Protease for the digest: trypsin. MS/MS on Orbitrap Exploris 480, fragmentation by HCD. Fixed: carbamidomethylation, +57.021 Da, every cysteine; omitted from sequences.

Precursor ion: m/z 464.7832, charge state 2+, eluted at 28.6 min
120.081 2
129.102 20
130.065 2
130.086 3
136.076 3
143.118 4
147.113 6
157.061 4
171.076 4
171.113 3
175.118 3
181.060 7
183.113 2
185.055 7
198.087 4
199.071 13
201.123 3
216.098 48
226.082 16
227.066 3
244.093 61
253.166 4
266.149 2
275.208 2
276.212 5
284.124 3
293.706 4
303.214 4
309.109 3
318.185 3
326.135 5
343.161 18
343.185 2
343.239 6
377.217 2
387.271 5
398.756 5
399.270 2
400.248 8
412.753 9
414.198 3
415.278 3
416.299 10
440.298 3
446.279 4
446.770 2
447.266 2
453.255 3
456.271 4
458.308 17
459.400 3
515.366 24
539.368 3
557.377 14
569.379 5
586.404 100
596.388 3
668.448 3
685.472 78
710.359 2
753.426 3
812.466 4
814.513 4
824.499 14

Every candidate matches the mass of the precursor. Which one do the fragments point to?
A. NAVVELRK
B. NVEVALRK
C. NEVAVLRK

C fits best. Compare the matched b and y ions: 4 for A, 7 for B and 12 for C.

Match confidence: 0.99
Identified fragments: 129.102 y1-H2O | 130.086 y1-NH3 | 143.118 int. VA-CO | 147.113 y1 | 171.113 int. VA | 216.098 a2 | 226.082 b2-H2O | 227.066 b2-NH3 | 244.093 b2 | 293.706 y5^2 | 303.214 y2 | 326.135 b3-NH3 | 343.161 b3 | 343.239 y6^2 | 398.756 y7-H2O^2 | 399.270 y3-NH3 | 414.198 b4 | 416.299 y3 | 440.298 int. AVLR | 456.271 precursor-NH3^2 | 515.366 y4 | 569.379 y5-NH3 | 586.404 y5 | 668.448 y6-NH3 | 685.472 y6 | 814.513 y7